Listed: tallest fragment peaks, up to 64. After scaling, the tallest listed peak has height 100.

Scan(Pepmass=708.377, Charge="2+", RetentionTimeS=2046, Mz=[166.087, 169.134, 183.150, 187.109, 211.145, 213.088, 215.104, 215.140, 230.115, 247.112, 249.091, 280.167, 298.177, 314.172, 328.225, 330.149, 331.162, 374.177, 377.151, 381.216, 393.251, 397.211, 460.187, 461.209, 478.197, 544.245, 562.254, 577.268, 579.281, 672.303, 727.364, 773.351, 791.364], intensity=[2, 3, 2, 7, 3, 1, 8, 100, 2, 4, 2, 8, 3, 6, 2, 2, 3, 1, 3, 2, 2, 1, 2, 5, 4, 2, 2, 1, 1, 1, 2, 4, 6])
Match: DVVM[Oxidation]TQTPLSLPV
Reliability: 0.99
Modifications: oxidation on M4
Formula: C62H106N14O21S
Calculated mass: 1414.7378 Da
Intensity explained: 91%
Bond coverage: 7 of 12
Precursor neutral mass: 1414.739 Da
Peptide ends: one end was not made by the enzyme
Order taken from the database: D1-V2, Q6-T7, P8-S10, P12-V13
What each peak is:
internal PL-CO	183.15
a2	187.11
internal PL	211.15
b2	215.10
y2	215.14
internal TQ	230.12
internal VM[Oxidation]	247.11
internal M[Oxidation]T	249.09
internal PLS-H2O	280.17
internal PLS	298.18
b3	314.17
y3	328.23
internal TQT	331.16
internal M[Oxidation]TQ	377.15
b4-CH4SO	397.21
b4	461.21
internal M[Oxidation]TQT	478.20
b5-H2O	544.25
b5	562.25
b6-H2O	672.30
b7-CH4SO	727.36
b7-H2O	773.35
b7	791.36

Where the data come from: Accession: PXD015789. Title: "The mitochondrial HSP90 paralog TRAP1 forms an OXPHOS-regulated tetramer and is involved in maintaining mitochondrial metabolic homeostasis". The sample originates from Homo sapiens. Recorded for this sample: strain: HEK293T; material: mitochondrial lysate pull-down; treatment: bait: TRAP1 wild type. Digestion was done with trypsin. For these measurements the instrument was Q Exactive and fragmentation was done by HCD.